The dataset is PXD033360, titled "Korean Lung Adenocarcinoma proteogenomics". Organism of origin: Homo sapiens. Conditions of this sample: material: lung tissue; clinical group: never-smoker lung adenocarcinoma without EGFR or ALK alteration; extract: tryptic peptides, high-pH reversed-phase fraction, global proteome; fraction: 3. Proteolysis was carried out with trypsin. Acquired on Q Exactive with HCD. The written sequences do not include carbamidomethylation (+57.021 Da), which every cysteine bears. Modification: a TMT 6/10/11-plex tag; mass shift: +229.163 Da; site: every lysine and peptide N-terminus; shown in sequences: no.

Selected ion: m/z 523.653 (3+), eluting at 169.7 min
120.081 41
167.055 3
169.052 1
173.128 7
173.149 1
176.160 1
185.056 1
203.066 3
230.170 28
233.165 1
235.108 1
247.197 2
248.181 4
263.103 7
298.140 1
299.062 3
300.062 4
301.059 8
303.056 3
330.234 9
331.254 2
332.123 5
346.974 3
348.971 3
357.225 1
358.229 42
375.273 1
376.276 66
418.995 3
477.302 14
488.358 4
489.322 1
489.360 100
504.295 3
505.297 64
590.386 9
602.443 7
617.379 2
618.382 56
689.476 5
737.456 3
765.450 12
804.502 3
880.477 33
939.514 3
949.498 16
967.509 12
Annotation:
- y1 +K, 376.276
- y2 +L, 489.360
- y3 +I, 602.443
- y4 +S, 689.476
- y5 +D, 804.502
- b1 +Q, 358.229
- b2 +F, 505.297
- b3 +L, 618.382
- b4 +F, 765.450
- b5 +D, 880.477
- b6 +S, 967.509
- b6-H2O, 949.498
- a1, 330.234
- a2, 477.302
- a3, 590.386
- a4, 737.456
- a6, 939.514
- int. DS-H2O, 185.056
- int. DS, 203.066
- int. FD-CO, 235.108
- int. FD, 263.103
- immonium F, 120.081
- intact tag, 230.170
Match: QFLFDSILK
Match probability: 0.99
Modified residues: only the fixed ones
Formula: C70[13C]8H123N13[15N]2O18
Theoretical neutral mass: 1567.9380 Da
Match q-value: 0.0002
Protein: Transcription elongation factor, mitochondrial (TEFM, Q96QE5)
Taxon: Homo sapiens
Precursor neutral mass: 1567.937 Da
Order not fixed by the main ion series: none